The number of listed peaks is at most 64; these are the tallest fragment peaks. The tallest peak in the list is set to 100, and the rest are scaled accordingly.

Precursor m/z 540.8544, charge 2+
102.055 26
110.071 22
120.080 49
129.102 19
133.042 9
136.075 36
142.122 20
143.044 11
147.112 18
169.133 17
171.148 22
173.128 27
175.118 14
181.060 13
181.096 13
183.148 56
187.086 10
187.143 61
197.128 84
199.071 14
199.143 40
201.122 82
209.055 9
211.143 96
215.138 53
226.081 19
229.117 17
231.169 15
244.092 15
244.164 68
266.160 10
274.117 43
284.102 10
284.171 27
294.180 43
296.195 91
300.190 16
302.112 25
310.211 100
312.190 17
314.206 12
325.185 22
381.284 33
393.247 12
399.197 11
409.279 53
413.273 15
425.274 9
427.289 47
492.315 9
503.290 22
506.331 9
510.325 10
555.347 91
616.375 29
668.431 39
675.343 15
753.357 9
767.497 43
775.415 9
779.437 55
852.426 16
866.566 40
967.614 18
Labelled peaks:
310.211	int VIP
296.195	b_3-H2O
555.347	y_5
197.128	b_2-H2O
244.164	y_2
187.143	a_2
215.138	b_2
409.279	int VVIP
294.180	int IPT-H2O
767.497	y_7
866.566	y_8
668.431	y_6
129.102	y_1-H2O
147.112	y_1
967.614	y_9
312.190	int IPT
300.190	int TVV
413.273	b_4
314.206	b_3
425.274	y_8-NH3^2+
Peptide call: ITVVIPTIPK (confident)
PTMs: none | Chemical formula: C52H93N11O13 | Theoretical neutral mass: 1079.6954 Da | Error: -1.1 ppm | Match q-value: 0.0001 | Termini: one end was not made by the enzyme | Residues whose order the peaks leave open: P6-I8

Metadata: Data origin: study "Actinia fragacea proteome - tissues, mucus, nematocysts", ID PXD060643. The sample was sourced from Actinia fragacea. Recorded for this sample: extract: SDT buffer protein extract, trypsin digest. Digest: trypsin. Spectra from Q Exactive HF, fragmentation method HCD.